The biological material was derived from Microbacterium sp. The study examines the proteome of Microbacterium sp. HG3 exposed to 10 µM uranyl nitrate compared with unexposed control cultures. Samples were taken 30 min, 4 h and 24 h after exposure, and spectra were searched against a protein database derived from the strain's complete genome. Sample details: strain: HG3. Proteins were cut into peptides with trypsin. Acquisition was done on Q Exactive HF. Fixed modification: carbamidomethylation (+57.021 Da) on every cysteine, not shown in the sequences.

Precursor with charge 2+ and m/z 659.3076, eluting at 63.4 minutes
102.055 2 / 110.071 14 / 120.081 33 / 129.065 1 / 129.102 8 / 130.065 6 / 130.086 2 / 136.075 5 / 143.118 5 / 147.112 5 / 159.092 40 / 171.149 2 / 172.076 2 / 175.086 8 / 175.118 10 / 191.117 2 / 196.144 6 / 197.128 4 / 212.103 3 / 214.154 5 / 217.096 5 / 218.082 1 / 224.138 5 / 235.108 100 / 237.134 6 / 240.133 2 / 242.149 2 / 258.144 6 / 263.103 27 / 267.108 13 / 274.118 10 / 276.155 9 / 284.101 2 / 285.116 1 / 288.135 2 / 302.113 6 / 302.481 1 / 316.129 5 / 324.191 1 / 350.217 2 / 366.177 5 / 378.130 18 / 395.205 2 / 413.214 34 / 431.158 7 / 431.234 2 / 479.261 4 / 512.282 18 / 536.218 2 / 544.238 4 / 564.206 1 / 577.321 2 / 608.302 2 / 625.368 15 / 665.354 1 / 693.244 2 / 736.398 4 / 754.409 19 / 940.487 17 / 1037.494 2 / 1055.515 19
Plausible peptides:
  DFDWEIVHEK 99%
Elemental formula: C61H84N14O19; Precursor error: -2.3 ppm; Explained intensity: 84%; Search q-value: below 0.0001; Precursor neutral mass: 1316.601 Da; Order not fixed by the main ion series: D1-F2
Assigned peaks:
102.055 2 [E immonium] / 110.071 14 [H immonium] / 120.081 33 [F immonium] / 129.065 1 [none] / 129.102 8 [y1-H2O] / 130.065 6 [none] / 130.086 2 [y1-NH3] / 136.075 5 [none] / 143.118 5 [none] / 147.112 5 [y1] / 159.092 40 [W immonium] / 171.149 2 [none] / 172.076 2 [none] / 175.086 8 [none] / 175.118 10 [none] / 191.117 2 [none] / 196.144 6 [none] / 197.128 4 [none] / 212.103 3 [none] / 214.154 5 [none] / 217.096 5 [none] / 218.082 1 [none] / 224.138 5 [none] / 235.108 100 [a2] / 237.134 6 [VH internal] / 240.133 2 [none] / 242.149 2 [none] / 258.144 6 [y2-H2O] / 263.103 27 [b2] / 267.108 13 [HE internal] / 274.118 10 [DW-CO internal] / 276.155 9 [y2] / 284.101 2 [none] / 285.116 1 [none] / 288.135 2 [WE-CO internal] / 302.113 6 [DW internal] / 302.481 1 [none] / 316.129 5 [WE internal] / 324.191 1 [none] / 350.217 2 [IVH internal] / 366.177 5 [VHE internal] / 378.130 18 [b3] / 395.205 2 [y3-H2O] / 413.214 34 [y3] / 431.158 7 [DWE internal] / 431.234 2 [none] / 479.261 4 [EIVH internal] / 512.282 18 [y4] / 536.218 2 [none] / 544.238 4 [DWEI internal] / 564.206 1 [b4] / 577.321 2 [none] / 608.302 2 [none] / 625.368 15 [y5] / 665.354 1 [none] / 693.244 2 [b5] / 736.398 4 [y6-H2O] / 754.409 19 [y6] / 940.487 17 [y7] / 1037.494 2 [y8-H2O] / 1055.515 19 [y8]